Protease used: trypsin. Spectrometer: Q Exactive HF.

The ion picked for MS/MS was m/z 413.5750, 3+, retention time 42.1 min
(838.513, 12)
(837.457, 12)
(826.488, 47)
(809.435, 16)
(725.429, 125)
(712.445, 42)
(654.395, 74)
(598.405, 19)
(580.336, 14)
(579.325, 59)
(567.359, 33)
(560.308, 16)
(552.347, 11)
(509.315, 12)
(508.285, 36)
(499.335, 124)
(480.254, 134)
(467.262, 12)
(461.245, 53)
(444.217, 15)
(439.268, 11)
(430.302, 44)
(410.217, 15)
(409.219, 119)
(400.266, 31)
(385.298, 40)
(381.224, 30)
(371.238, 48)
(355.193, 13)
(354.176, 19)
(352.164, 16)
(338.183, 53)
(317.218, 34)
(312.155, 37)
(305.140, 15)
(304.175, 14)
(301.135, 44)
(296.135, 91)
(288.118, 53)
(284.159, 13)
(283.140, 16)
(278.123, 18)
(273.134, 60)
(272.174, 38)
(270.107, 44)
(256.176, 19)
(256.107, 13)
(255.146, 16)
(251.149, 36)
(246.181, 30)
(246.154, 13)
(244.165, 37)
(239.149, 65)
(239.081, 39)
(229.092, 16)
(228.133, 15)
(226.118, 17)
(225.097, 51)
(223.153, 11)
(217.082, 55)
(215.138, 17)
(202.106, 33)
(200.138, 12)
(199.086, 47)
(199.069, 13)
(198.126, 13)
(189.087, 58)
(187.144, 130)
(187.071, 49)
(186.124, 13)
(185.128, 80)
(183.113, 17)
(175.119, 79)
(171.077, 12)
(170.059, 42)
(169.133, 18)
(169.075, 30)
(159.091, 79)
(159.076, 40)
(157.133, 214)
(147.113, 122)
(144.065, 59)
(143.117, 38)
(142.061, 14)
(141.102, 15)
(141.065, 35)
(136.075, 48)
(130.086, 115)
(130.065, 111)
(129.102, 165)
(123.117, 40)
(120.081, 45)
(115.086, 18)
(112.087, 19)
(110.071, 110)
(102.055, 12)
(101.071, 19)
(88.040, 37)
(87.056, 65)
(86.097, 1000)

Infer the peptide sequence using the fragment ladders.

The uncharged mass of the precursor at m/z 413.5750 (3+) is 1237.703 Da.

y series, reading in from the C-terminus, initial value water plus a proton (19.018):
y1 147.113: +128.095 = K
y2 246.181: +99.068 = V
y3 317.218: +71.037 = A
y4 430.302: +113.084 = L/I
y5 567.359: +137.057 = H
y6 654.395: +87.036 = S
y7 725.429: +71.034 = A
y8 838.513: +113.084 = L/I
What remains between the final y ion and the whole peptide (MH+)? 400.20 = an open gap

From these steps alone: (400.20 Da)LASHLAVK. L is written for L/I.

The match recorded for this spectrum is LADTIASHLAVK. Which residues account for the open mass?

Gap 400.20 -> LADT (400.196)
The peptide's calculated mass is 1237.703 Da.

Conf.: high, 99%
Assigned peaks: 86.10 imm(L/I), 88.04 imm(D), 110.07 imm(H), 129.10 y1-H2O, 130.09 y1-NH3, 147.11 y1, 157.13 a2, 185.13 b2, 246.18 y2, 270.11 ADT-H2O internal, 278.12 ASH-H2O internal, 288.12 ADT internal, 296.14 ASH internal, 317.22 y3, 338.18 SHL internal, 409.22 IASH internal, 430.30 y4, 567.36 y5, 654.40 y6, 725.43 y7, 838.51 y8